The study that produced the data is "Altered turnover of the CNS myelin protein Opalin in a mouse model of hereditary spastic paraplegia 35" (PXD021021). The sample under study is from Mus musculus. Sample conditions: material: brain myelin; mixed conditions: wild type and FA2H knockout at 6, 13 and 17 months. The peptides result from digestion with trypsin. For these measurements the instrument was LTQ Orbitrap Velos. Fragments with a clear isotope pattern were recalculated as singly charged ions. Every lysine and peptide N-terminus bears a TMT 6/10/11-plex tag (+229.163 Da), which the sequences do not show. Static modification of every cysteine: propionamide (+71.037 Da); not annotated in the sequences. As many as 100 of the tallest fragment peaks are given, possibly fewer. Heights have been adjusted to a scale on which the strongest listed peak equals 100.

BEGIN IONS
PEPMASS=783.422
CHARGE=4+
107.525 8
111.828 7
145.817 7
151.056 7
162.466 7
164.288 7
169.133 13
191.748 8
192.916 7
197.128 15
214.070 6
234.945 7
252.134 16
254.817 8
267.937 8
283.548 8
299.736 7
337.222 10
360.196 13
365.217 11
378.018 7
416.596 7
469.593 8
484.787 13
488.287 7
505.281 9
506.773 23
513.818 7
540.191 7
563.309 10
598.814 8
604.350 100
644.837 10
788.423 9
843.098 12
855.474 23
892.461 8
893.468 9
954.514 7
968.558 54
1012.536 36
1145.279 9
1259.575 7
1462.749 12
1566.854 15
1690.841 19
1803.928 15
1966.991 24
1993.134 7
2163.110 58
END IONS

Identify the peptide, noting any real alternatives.
SSTVPPGLPVYLDLCYIPNHSNSK - confident, 99%

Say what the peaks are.
VP-CO internal at 169.13 | VP internal at 197.13 | PPG internal at 252.13 | PPGL internal at 365.22 | b3+ at 505.28 | y7++ at 506.77 | y8++ at 563.31 | b4+ at 604.35 | y9++ at 644.84 | y11++ at 788.42 | y20+++ at 843.10 | b7+ at 855.47 | y13-H2O++ at 893.47 | b8+ at 968.56 | y7+ at 1012.54 | y10+ at 1462.75 | y12+ at 1690.84 | y13+ at 1803.93 | y14+ at 1966.99 | y16+ at 2163.11

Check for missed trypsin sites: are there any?
No missed cleavages.

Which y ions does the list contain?
y7, y8, y9, y10, y11, y12, y13, y14, y16 and y20.